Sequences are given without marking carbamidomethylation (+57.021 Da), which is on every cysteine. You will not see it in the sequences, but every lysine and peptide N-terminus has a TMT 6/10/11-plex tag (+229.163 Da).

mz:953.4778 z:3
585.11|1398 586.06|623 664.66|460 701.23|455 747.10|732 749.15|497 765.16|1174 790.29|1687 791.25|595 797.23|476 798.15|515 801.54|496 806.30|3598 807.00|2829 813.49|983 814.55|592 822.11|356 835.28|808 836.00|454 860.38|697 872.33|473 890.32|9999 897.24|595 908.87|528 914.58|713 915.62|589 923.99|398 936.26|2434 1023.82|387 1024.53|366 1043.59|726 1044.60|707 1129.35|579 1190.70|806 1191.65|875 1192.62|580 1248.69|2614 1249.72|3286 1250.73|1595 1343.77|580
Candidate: SGNTLVSSSADPEGHFETPIWIER
Certainty: strong
Elemental formula: C123[13C]4H193N32[15N]O42 | Theoretical neutral mass: 2857.4085 Da | Precursor mass error: +1.1 ppm | Intensity explained: 23% | Source protein: Neutral alpha-glucosidase AB (GANAB, Q14697) | Taxon: Homo sapiens | Measured neutral mass: 2857.412 Da | Peptide ends: one end was not made by the enzyme
Peak assignments:
585.11|1398[?] 586.06|623[?] 664.66|460[?] 701.23|455[?] 747.10|732[?] 749.15|497[?] 765.16|1174[?] 790.29|1687[?] 791.25|595[?] 797.23|476[?] 798.15|515[?] 801.54|496[b6] 806.30|3598[y13(2+)] 807.00|2829[?] 813.49|983[y6] 814.55|592[y6+i] 822.11|356[?] 835.28|808[b15(2+)] 836.00|454[?] 860.38|697[?] 872.33|473[?] 890.32|9999[?] 897.24|595[?] 908.87|528[?] 914.58|713[y7] 915.62|589[?] 923.99|398[?] 936.26|2434[?] 1023.82|387[?] 1024.53|366[?] 1043.59|726[y8] 1044.60|707[?] 1129.35|579[?] 1190.70|806[y9] 1191.65|875[?] 1192.62|580[?] 1248.69|2614[b11] 1249.72|3286[?] 1250.73|1595[?] 1343.77|580[?]

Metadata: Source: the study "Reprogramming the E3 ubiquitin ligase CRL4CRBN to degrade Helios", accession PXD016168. Organism of origin: Homo sapiens. The sample: run type: fraction series; strain: Jurkat; material: cells; health: T-cell acute lymphoblastic leukemia cell line; time: 4 hours; tmt channels: vehicle (DMSO) x3, ALV1 1 µM, ALV2 1 µM; fraction: 21. enzyme=trypsin. Fragmentation by CID; spectra measured on Orbitrap Fusion Lumos. Expect fragment mass errors of up to 0.5 m/z.